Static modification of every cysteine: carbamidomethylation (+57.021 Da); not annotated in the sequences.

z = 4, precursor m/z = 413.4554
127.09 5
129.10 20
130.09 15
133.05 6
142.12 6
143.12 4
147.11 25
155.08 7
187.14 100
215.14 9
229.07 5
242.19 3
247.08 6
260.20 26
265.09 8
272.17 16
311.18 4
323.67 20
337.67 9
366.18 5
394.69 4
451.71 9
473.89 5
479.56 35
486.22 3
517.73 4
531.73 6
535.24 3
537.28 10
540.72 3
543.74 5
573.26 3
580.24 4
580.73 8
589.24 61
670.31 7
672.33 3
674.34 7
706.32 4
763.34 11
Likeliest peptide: TIPGRPEHGGNCDIK (90%)
Modified residues: only the fixed ones
Elemental formula: C68H111N23O23S
Theoretical neutral mass: 1649.7944 Da
Matched intensity: 58%
Taxon: Aspergillus oryzae
Precursor neutral mass: 1649.792 Da
Residues the ladder does not order: T1-I2, G4-H8, G10-D13
Peak annotations: 147.11: y1 | 260.20: y2 | 706.32: y6 | 763.34: y7 | 670.31: y12++ | 479.56: y13+++ | 215.14: b2 | 129.10: y1-H2O | 130.09: y1-NH3 | 242.19: y2-H2O | 187.14: a2 | 127.09: internal PG-CO | 155.08: internal PG | 311.18: internal PGR | 537.28: internal PGRPE | 674.34: internal PGRPEH

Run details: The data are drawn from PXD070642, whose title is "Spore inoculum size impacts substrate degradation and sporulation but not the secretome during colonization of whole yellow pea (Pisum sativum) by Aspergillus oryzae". Species in the dataset: Lathyrus oleraceus and Aspergillus oryzae RIB40. Experimental condition: material: aqueous extract of colonized pea; time: 7 days; medium: whole yellow pea (solid-state fermentation). Enzymatic digestion was performed using trypsin. MS/MS acquired on Orbitrap Exploris 480.